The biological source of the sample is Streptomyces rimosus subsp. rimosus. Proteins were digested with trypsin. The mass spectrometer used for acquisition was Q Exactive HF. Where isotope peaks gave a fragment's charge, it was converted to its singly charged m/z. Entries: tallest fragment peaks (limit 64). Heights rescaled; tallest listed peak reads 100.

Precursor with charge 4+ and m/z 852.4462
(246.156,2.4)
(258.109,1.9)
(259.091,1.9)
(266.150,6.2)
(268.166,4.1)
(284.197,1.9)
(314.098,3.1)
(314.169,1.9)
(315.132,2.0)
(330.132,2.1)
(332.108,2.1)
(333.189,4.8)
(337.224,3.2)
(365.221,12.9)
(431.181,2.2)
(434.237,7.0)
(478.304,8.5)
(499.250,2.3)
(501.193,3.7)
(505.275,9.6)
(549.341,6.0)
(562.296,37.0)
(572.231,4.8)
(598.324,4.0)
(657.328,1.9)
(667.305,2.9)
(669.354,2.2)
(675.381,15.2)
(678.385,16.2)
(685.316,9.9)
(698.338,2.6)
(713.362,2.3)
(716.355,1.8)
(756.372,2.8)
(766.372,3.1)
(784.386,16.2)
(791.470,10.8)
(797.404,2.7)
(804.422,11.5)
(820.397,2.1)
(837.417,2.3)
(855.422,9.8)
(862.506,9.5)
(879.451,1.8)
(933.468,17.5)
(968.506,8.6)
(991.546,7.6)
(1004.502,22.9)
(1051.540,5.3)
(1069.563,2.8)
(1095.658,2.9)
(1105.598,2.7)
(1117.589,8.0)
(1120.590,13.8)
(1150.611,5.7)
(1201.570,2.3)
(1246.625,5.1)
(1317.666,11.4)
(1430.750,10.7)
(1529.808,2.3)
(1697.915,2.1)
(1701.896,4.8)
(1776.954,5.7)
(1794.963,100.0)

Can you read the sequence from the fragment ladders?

The precursor at m/z 852.4462 with charge 4+ has a neutral mass of 3405.756 Da.

The y-ion series, read from the C-terminus, with a start of 19.018 (water plus a proton):
y2 246.156: +227.138 = a gap (could be A + R, or L/I + N, or Q + V, in either order)
y3 333.189: +87.033 = S
y4 434.237: +101.048 = T
y5 505.275: +71.038 = A
y6 562.296: +57.021 = G
y7 675.381: +113.085 = L/I
y8 804.422: +129.041 = E
y9 933.468: +129.046 = E
y10 1004.502: +71.034 = A
y11 1117.589: +113.087 = L/I
y12 1246.625: +129.036 = E
y13 1317.666: +71.041 = A
y14 1430.750: +113.084 = L/I
y15 1529.808: +99.058 = V
y17 1697.915: +168.107 = a gap (could be A + P, in either order)
y18 1794.963: +97.048 = P
Delta mass, final y ion to intact peptide (MH+): 1611.80 = a gap that this step does not resolve

Starting from a proton (1.007), the b series reads from the N-terminus:
b(n) 258.109: +257.102 = a gap (could be A + W, or C(+57.02) + P, or E + Q, in either order)
b(n) 315.132: +57.023 = G
b(n) 501.193: +186.061 = a gap (could be W, or A + D, or E + G, in either order)
b(n) 572.231: +71.038 = A
b(n) 685.316: +113.085 = L/I
b(n) 784.386: +99.070 = V
b(n) 855.422: +71.036 = A
b(n) 968.506: +113.084 = L/I
b(n) 1069.563: +101.057 = T

From b 1069.563, y 1794.963 and the neutral mass: 543.24 = a gap that this step does not resolve

The steps fix [gap 257.102]G[gap 186.061]ALVALT[gap 543.24]P[gap 168.107]VLAELAEELGATS[gap 227.138], where a mass stands for residues that they leave open. I and L are not distinguished.

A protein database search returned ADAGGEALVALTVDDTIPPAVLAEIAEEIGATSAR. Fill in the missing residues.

- ADA: calculated 257.101, observed 257.102
- GE: calculated 186.064, observed 186.061
- VDDTI: calculated 543.254, observed 543.24
- PA: calculated 168.090, observed 168.107
- AR: calculated 227.138, observed 227.138
Peptide mass: 3405.752 Da (calculated).

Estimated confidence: very strong
Peak annotations: y2 246.16; b3 258.11; int. EE 259.09; int. PPA 266.15; int. PAV 268.17; int. ALV 284.20; int. DDT-H2O 314.10; int. EAL 314.17; b4 315.13; int. VDD 330.13; int. DDT 332.11; y3 333.19; int. PPAV 365.22; int. TVDD 431.18; y4 434.24; int. PPAVL 478.30; b6 501.19; y5 505.28; int. PPAVLA 549.34; y6 562.30; b7 572.23; b8-H2O 667.31; y7 675.38; b8 685.32; b9-H2O 766.37; b9 784.39; y8 804.42; b10-H2O 837.42; b10 855.42; y9 933.47; b11 968.51; y10 1004.50; b12-H2O 1051.54; b12 1069.56; y11 1117.59; b13-H2O 1150.61; y12 1246.63; y13 1317.67; y14 1430.75; y15 1529.81; y17 1697.92; y18-H2O 1776.95; y18 1794.96